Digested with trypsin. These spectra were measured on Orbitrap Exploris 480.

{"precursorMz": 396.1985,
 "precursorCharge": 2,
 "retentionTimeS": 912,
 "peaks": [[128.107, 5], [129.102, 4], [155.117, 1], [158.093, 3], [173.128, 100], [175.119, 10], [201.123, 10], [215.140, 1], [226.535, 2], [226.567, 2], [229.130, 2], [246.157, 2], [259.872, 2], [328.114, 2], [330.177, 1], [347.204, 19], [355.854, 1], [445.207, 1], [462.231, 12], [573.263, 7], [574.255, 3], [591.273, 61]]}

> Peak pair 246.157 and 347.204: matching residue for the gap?
Taking the difference yields 101.047, in agreement with threonine (T), residue mass 101.048.

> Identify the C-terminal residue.
That is arginine (R).

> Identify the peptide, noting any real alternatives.
SIEDTAR
How sure: very strong, 99%

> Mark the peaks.
158.093 is y1-NH3, 173.128 is a2, 175.119 is y1, 201.123 is b2, 229.130 is y2-NH3, 246.157 is y2, 330.177 is y3-NH3, 347.204 is y3, 445.207 is y4-NH3, 462.231 is y4, 573.263 is y5-H2O, 591.273 is y5

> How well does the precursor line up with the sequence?
We calculate m/z 396.1983, so the error is +0.4 ppm.

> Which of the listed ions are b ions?
b2.

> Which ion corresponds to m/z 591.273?
Ion: y5. m/z: 591.273. Corresponds to the last 5 residues (EDTAR), charge 1+.